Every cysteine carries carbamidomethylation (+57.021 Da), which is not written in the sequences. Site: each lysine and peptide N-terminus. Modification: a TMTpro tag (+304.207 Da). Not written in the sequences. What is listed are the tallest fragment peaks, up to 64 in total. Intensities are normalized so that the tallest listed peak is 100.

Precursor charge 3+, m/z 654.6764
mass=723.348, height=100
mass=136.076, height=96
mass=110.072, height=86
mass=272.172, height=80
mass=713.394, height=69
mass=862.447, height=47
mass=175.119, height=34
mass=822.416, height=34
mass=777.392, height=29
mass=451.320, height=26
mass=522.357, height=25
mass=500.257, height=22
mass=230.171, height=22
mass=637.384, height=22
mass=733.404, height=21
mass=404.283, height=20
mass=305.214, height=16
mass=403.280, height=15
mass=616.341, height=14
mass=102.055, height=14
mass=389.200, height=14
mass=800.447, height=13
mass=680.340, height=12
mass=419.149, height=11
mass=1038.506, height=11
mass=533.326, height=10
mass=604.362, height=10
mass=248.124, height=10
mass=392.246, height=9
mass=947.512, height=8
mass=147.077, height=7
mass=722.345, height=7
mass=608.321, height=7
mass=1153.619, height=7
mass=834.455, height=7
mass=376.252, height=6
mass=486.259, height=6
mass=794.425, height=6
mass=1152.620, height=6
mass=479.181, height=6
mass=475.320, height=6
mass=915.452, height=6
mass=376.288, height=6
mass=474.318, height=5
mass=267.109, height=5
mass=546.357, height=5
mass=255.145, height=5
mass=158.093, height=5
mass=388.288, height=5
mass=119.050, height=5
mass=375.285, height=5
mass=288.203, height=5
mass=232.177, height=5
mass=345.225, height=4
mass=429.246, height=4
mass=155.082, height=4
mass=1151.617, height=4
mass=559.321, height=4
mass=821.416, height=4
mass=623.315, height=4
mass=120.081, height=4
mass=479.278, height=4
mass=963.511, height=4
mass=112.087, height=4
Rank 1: VEAEEHYYN[+0.9840]AK (prob. 99%)
Precursor mass error: +2.4 ppm; Matched intensity: 41%; Observed mass: 1961.007 Da; Order not shown by the fragments: none
Interpreted peaks: 102.055 = imm(E), 110.072 = imm(H), 136.076 = imm(Y), 305.214 = cleaved tag, 376.288 = a1, 404.283 = b1, 451.320 = y1, 500.257 = b6 2+, 522.357 = y2, 533.326 = b2, 604.362 = b3, 637.384 = y3, 733.404 = b4, 800.447 = y4, 834.455 = a5, 862.447 = b5, 963.511 = y5

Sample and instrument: The biological material was derived from Arabidopsis thaliana. Conditions of this sample: material: seedlings; medium: MS solid medium. Enzymatic digestion was performed using trypsin. Instrument and fragmentation method: Q Exactive HF, HCD.